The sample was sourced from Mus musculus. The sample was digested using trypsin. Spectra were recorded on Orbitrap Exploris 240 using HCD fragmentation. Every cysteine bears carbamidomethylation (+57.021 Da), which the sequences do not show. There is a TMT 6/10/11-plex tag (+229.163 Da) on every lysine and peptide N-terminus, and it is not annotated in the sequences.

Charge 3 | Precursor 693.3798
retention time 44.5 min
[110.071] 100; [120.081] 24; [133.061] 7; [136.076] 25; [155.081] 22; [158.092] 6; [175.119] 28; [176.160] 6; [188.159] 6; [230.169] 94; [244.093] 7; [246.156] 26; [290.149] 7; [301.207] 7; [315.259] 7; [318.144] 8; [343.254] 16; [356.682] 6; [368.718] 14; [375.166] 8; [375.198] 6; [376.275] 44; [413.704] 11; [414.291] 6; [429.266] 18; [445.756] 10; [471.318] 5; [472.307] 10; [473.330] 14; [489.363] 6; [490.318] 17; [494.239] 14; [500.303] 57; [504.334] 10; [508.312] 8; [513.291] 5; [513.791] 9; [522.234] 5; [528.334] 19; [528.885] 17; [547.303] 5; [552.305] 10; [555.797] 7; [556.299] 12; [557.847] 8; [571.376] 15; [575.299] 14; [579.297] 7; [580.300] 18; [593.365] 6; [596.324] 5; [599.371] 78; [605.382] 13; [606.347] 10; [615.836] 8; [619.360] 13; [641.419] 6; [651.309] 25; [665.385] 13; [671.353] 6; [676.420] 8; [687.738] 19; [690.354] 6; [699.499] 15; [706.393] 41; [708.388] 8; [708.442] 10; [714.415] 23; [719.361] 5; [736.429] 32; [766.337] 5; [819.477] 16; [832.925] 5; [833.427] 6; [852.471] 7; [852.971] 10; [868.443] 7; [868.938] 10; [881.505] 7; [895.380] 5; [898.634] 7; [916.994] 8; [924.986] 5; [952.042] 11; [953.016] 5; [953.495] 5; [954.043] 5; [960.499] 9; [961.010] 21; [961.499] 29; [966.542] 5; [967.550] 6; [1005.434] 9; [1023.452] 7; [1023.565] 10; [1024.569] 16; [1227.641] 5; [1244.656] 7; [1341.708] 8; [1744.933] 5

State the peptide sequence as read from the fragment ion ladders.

From precursor m/z 693.3798 and charge 3+, the neutral mass comes to 2077.118 Da.

The y-ion series, read from the C-terminus, with a start of 19.018 (water plus a proton):
y1 175.119: +156.101 = R
y2 246.156: +71.037 = A
y3 375.198: +129.042 = E
y5 651.309: +276.111 = a gap that fits E + F (order open)
y6 766.337: +115.028 = D
y7 895.380: +129.043 = E
From the last y ion up to MH+: 1182.74 = a gap that this step does not resolve

b-ion ladder, read starting at the N-terminus, from a single proton (1.007):
b1 343.254: +342.247 = L/I with the terminal +229.16
b2 414.291: +71.037 = A
b3 528.334: +114.043 = N
b4 641.419: +113.085 = L/I

Joining the ladders at b 641.419 and y 895.380: 542.33 = a gap that this step does not resolve

The steps fix LANL[542.33 Da]ED[276.111 Da]EAR, where a mass stands for residues that they leave open. I and L are not distinguished.

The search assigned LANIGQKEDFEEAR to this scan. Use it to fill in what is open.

542.33 = GQK[+229.1629] (calculated 542.338)
276.111 = FE (calculated 276.111)
Its calculated mass is 2077.121 Da, and the precursor gives 2077.118.

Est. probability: 99%
Peak assignments: 230.169 -> cleaved tag; 175.119 -> y1+; 246.156 -> y2+; 651.309 -> y5+; 120.081 -> imm(F); 714.415 -> b9++; 528.334 -> b3+; 343.254 -> b1+; 852.971 -> b11++ iso1; 868.938 -> y13++ iso1; 916.994 -> b12++; 315.259 -> a1+; 868.443 -> y13++; 852.471 -> b11++; 579.297 -> y13+++; 414.291 -> b2+; 641.419 -> b4+; 158.092 -> y1-NH3+; 833.427 -> y12++ iso1; 375.198 -> y3+; 719.361 -> y10++; 832.925 -> y12++; 766.337 -> y6+; 895.380 -> y7+